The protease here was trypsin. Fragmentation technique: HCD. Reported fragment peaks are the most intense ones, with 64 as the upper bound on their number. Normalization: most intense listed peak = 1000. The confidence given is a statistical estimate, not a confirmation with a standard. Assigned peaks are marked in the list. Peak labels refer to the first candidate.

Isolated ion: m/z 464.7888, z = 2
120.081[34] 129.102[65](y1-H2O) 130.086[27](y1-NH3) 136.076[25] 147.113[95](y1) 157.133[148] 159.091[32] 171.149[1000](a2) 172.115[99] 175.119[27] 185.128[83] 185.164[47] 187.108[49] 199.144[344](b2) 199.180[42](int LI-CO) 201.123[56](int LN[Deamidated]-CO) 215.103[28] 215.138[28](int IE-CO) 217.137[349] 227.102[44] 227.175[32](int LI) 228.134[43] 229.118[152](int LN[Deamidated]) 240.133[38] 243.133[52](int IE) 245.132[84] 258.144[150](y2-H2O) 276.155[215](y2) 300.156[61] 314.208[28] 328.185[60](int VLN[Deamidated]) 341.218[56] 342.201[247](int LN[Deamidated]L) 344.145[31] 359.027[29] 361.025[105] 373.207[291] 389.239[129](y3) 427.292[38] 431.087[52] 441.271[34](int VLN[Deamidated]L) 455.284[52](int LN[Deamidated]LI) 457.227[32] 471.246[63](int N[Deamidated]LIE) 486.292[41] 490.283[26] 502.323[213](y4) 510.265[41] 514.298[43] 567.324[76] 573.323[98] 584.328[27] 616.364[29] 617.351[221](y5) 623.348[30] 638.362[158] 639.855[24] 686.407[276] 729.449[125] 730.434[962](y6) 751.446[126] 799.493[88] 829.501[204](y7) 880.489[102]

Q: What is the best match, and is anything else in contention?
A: VVLN[Deamidated]LIEK, probability 0.99